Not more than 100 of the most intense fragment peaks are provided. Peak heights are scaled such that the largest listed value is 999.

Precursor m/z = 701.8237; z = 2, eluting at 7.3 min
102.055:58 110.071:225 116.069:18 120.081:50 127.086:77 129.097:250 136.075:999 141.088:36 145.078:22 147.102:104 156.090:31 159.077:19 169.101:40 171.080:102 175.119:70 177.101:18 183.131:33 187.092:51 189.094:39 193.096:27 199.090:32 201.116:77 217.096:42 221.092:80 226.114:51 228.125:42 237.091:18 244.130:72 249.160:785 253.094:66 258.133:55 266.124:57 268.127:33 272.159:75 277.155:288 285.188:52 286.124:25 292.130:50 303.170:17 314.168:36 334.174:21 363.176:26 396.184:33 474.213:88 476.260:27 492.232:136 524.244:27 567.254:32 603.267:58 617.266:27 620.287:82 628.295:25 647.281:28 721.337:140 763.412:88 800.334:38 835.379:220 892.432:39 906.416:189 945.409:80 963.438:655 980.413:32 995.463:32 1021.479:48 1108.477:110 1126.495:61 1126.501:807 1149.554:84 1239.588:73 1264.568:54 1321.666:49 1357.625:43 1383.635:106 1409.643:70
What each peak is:
- 492.232: y4
- 620.287: y5 +Q
- 721.337: y6 +T
- 835.379: y7 +N
- 906.416: y8 +A
- 963.438: y9 +G
- 1126.501: y10 +Y
- 1239.588: y11 +L
- 277.155: b2 +YL
- 603.267: y5-NH3
- 249.160: a2
- 193.096: internal-YG-CO
- 221.092: internal-YG
- 292.130: internal-YGA
- 334.174: internal-LYG
- 102.055: Imm-E
- 136.075: Imm-Y
Likeliest peptide: YLYGANTQSEEK
How sure: 99%
Error: -6.0 ppm | Intensity explained: 59% | Bond coverage: 8 of 11 | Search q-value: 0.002 | Measured neutral mass: 1401.633 Da | Specificity: one end was not made by the enzyme | Stretches of unproven order: S9-K12

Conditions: The proteins had been digested by trypsin.